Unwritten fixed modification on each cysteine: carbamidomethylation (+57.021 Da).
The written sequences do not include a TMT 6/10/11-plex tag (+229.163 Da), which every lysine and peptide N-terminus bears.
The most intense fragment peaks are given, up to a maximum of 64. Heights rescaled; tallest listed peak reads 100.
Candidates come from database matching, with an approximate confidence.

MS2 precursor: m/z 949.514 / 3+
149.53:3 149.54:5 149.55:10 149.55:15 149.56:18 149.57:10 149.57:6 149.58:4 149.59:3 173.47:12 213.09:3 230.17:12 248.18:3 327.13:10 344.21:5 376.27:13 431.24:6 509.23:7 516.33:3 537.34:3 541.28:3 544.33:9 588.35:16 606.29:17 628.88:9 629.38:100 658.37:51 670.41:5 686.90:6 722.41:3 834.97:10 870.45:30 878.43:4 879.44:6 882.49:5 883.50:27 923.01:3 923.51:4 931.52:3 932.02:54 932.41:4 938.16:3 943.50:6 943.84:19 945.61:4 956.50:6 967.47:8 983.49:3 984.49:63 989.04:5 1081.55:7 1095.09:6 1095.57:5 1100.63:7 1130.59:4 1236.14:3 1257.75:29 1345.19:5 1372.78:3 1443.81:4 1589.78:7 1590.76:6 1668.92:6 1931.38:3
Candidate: NSLNPDNPPPQADPSQKPDK
Reliability: almost certain, 99%
Modified residues: only the fixed ones
Chemical formula: C115[13C]12H203N30[15N]3O40
Taxon: Chaetomium thermophilum
Stretches of unproven order: P5-D6, P10-Q11, P14-S15, P18-D19
Peak assignments: 629.38 [y7++]; 984.49 [b7]; 932.02 [y13++]; 658.37 [b4]; 870.45 [b6]; 1257.75 [y7]; 883.50 [y12++]; 943.84 [p-NH3+++]; 606.29 [internal PPPQAD]; 588.35 [y3]; 376.27 [y1]; 230.17 [intact tag]; 834.97 [y11++]; 327.13 [internal NPD]; 544.33 [b3]; 967.47 [b7-NH3]; 509.23 [internal PPQAD]; 1589.78 [b13]; 1081.55 [b8]; 943.50 [p-H2O+++]; 431.24 [b2]; 1095.09 [y16++]; 1668.92 [y11]; 956.50 [a7]; 686.90 [y8++]; 344.21 [b1]; 882.49 [internal PSQKPD]; 670.41 [internal PSQK]; 989.04 [y14++]; 923.51 [y13-NH3++]; 945.61 [y4]; 1443.81 [y9]; 213.09 [internal PD]; 1372.78 [y8]; 516.33 [a3]; 722.41 [y9++]; 923.01 [y13-H2O++]; 537.34 [y5++]; 1236.14 [b19++]

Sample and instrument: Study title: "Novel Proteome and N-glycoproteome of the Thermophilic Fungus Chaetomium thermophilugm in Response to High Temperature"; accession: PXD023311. Origin (species): Thermochaetoides thermophila. Conditions of this sample: strain: CGMCC 3.17990; material: mycelium; medium: CCM medium; time: 3 days growth; temperature: 30, 50 and 55 °C mixed in one TMT set; fraction: 13. enzyme=trypsin. Mass spectrometer: Q Exactive Plus. Fragmentation method: HCD.